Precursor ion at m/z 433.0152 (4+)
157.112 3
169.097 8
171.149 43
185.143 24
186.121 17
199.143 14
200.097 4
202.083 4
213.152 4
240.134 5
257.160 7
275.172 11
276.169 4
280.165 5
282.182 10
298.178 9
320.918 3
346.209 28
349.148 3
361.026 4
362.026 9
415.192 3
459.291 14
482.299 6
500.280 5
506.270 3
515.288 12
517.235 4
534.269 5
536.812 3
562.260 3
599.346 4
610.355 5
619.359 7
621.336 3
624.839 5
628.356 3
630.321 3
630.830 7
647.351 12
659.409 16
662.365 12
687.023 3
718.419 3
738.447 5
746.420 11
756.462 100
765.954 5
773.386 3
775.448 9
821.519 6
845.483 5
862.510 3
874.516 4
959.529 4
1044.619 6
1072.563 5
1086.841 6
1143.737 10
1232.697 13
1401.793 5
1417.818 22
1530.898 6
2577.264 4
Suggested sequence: VVIK(+57.02)SNFKPSLLAQK (0.85)
Molecular formula: C80H137N21O21; Calculated monoisotopic mass: 1728.0298 Da; Error: +1.1 ppm; Explained intensity: 57%; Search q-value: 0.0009; Source protein: AP-2 complex subunit mu (Ap2m1, P84092); Position in protein: 305-319; Order not shown by the fragments: S5-F7, S10-L11, Q14-K15
Annotated peaks: 756.462 = y7, 171.149 = a2, 346.209 = y3, 1417.818 = y12, 659.409 = y6, 199.143 = b2, 459.291 = y4, 1232.697 = y11, 275.172 = y2, 298.178 = int(PSL), 257.160 = y2-H2O, 1530.898 = y13, 482.299 = int(PSLLA), 500.280 = int(IK(+57.02)SN), 280.165 = int(PSL-H2O), 610.355 = int(PSLLAQ), 534.269 = int(K(+57.02)SNF), 738.447 = y7-H2O, 765.954 = y13++, 845.483 = b7, 202.083 = int(SN), 276.169 = int(FK), 349.148 = int(SNF)

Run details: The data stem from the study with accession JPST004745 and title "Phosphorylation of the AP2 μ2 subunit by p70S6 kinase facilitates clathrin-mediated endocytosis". Sample from Rattus rattus. Ap2m1 (μ2) protein analysed for phosphosites on an LTQ Orbitrap Elite. Protease used: trypsin. The peptides were measured on LTQ Orbitrap Elite.